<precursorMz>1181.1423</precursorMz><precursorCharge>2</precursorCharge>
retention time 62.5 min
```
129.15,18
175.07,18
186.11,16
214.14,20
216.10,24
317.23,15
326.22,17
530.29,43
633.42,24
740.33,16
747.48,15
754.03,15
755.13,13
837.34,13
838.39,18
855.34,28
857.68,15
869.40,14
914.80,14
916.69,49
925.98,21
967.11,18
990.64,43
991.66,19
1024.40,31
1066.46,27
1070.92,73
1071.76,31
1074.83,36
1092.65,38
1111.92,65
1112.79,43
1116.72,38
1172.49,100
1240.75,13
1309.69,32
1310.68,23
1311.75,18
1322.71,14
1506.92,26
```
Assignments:
129.15 → y1-18
186.11 → a2
214.14 → b2
530.29 → b5
633.42 → y6
740.33 → b7
754.03 → y14(2+)
837.34 → b8-18
838.39 → b8-17
855.34 → b8
916.69 → y17(2+)
967.11 → y18(2+)
990.64 → y9
991.66 → y9+i
1024.40 → y19(2+)
1074.83 → y20(2+)
1172.49 → prec-18(2+)
1322.71 → y12
1506.92 → y14
Potential peptides: {"NVTNTPIDPSGKFPFISLASKK": "90%"}
Mods: none | Precursor mass error: -1.7 ppm | Source protein: Signal-induced proliferation-associated 1-like protein 1 (Sipa1l1, Q8C0T5) | Location: 820-841 | Observed mass: 2360.270 Da | Order taken from the database: N1-V2, P6-I7, P9-S10, G11-F13, P14-I16, S17-K22

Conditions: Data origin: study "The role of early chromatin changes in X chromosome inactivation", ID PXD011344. Sample source (organism): Mus musculus. Conditions of this sample: strain: TX1072 female embryonic stem cell line or derived clone; material: embryonic stem cell nuclear extract; extract: anti-FLAG immunoprecipitation, on-bead digest. Proteolytic enzyme: trypsin. Spectra from Orbitrap Fusion, fragmentation method HCD. The fragment scans are low resolution (about ±0.5 m/z).